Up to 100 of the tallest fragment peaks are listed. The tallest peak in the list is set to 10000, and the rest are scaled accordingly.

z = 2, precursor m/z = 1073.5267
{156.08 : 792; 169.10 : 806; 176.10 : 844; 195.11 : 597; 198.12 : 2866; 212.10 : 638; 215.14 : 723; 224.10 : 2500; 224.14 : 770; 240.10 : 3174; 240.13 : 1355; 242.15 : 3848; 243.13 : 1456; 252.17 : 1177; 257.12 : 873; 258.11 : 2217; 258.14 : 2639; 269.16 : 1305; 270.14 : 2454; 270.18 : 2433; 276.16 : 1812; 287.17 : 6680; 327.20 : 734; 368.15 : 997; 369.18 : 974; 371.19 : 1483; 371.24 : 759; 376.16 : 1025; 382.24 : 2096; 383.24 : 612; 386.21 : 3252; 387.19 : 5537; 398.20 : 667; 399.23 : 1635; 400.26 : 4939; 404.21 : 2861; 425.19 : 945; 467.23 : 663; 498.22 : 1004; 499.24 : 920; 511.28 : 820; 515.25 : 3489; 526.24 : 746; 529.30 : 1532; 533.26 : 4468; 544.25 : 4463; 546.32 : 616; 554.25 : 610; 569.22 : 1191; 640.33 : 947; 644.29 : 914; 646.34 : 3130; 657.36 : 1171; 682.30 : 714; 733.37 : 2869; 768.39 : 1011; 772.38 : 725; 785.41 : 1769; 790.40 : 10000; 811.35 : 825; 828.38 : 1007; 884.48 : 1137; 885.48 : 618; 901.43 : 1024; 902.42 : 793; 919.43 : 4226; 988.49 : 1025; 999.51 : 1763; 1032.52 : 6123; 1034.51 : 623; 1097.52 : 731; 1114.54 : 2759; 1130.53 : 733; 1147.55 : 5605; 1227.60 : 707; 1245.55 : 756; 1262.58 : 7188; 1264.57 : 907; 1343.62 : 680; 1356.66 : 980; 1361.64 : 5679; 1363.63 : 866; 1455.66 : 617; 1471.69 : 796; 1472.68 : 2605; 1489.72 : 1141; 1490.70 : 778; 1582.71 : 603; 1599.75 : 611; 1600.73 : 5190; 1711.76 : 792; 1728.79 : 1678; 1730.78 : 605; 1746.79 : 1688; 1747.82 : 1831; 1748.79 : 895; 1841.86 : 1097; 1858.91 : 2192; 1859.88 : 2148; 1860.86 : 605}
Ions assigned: internal-EQ-H2O at 240.10, internal-QQ at 257.12, internal-EQ at 258.11, y2-H2O at 258.14, b2-H2O at 269.16, b2-NH3 at 270.14, y2 at 276.16, b2 at 287.17, b3-H2O at 382.24, b3-NH3 at 383.24, y3-H2O at 386.21, y3-NH3 at 387.19, b3 at 400.26, y3 at 404.21, b4-H2O at 511.28, y4-H2O at 515.25, b4 at 529.30, y4 at 533.26, b5-NH3 at 640.33, y5 at 646.34, b5 at 657.36, y6 at 733.37, b6-NH3 at 768.39, y7-H2O at 772.38, b6 at 785.41, y7 at 790.40, b7 at 884.48, y8-H2O at 901.43, y8-NH3 at 902.42, y8 at 919.43, b8 at 999.51, y9 at 1032.52, b9-NH3 at 1097.52, b9 at 1114.54, y10-NH3 at 1130.53, y10 at 1147.55, y11-NH3 at 1245.55, y11 at 1262.58, y12-H2O at 1343.62, b11 at 1356.66, y12 at 1361.64, y13-H2O at 1471.69, y13-NH3 at 1472.68, y13 at 1489.72, y14-H2O at 1599.75, y14-NH3 at 1600.73, y15-H2O at 1728.79, y15 at 1746.79, y16-H2O at 1841.86, y16 at 1859.88
Call: (cam)-TKLEQQVDDLEGSLEQEK, 0.70
Observed mass: 2145.039 Da

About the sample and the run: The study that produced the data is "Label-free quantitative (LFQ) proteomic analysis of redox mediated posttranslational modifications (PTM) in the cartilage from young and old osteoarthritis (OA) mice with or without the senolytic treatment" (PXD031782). Taxonomy: Mus musculus. Sample details: strain: C57BL/6; material: knee joint cartilage; health: osteoarthritis (anterior cruciate ligament transection). The protease here was trypsin. Instrument used: Q Exactive HF.